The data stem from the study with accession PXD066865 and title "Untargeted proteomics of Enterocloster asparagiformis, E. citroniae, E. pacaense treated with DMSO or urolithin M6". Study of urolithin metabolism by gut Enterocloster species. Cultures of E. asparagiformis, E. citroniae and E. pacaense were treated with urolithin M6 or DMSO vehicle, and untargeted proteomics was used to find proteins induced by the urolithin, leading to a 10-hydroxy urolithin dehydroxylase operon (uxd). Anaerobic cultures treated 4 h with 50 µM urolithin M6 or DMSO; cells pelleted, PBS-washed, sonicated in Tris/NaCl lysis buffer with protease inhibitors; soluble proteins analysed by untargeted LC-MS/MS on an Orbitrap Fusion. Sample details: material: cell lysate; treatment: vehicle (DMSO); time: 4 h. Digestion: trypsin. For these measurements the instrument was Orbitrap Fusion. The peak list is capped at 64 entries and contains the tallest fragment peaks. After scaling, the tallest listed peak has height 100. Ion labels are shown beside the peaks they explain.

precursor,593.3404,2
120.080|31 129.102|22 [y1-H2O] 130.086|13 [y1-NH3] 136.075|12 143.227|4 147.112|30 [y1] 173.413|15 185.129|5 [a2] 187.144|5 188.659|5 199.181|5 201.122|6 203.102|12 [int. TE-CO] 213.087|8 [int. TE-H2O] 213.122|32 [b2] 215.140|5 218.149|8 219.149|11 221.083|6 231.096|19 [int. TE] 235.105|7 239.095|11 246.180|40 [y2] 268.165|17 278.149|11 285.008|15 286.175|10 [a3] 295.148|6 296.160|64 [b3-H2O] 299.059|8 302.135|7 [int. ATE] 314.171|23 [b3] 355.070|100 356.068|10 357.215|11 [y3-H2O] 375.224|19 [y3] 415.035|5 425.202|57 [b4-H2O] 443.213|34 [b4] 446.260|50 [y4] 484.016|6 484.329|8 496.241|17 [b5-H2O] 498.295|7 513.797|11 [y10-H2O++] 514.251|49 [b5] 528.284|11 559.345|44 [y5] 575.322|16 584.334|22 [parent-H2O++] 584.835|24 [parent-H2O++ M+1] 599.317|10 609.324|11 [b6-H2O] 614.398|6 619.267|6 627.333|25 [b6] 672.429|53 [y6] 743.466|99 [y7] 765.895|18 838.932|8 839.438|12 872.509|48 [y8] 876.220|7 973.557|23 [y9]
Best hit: [Formyl]-LATEALIAEVK
Certainty: 90%
Modifications: formylation on the N-terminus | Formula: C53H92N12O18 | Calculated monoisotopic mass: 1184.6653 Da | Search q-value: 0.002 | Taxon: Enterocloster citroniae | Measured neutral mass: 1184.666 Da